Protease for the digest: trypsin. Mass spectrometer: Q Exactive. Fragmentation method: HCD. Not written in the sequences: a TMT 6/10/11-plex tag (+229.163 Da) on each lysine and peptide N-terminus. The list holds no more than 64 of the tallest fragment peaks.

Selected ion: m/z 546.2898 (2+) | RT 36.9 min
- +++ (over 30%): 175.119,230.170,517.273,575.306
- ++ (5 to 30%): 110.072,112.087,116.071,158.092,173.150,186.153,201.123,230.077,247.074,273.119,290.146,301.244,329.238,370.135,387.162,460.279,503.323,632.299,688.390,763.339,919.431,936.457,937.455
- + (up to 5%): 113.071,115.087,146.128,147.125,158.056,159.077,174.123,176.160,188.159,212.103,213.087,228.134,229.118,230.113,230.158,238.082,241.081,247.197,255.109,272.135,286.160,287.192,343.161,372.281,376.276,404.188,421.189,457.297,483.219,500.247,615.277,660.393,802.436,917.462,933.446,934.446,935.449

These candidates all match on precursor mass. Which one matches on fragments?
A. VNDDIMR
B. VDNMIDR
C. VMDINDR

Chosen: C (VMDINDR). Matched b and y ions per candidate: 4 for A, 6 for B and 12 for C.

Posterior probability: 99%
Annotated peaks: y1 175.119, b3 575.306, intact tag 230.170, y4 517.273, b1 329.238, a1 301.244, y1-NH3 158.092, b2 460.279, y3-NH3 387.162, imm R-NH3 112.087, y2-NH3 273.119, y6 763.339, internal MD 247.074, internal DI-CO 201.123, b4 688.390, y2 290.146, internal ND 230.077, y5 632.299, b6 917.462, y3 404.188, y4-NH3 500.247, internal DI 229.118, internal DIN 343.161, internal IN 228.134, b5 802.436, y2-H2O 272.135, a4 660.393, y5-NH3 615.277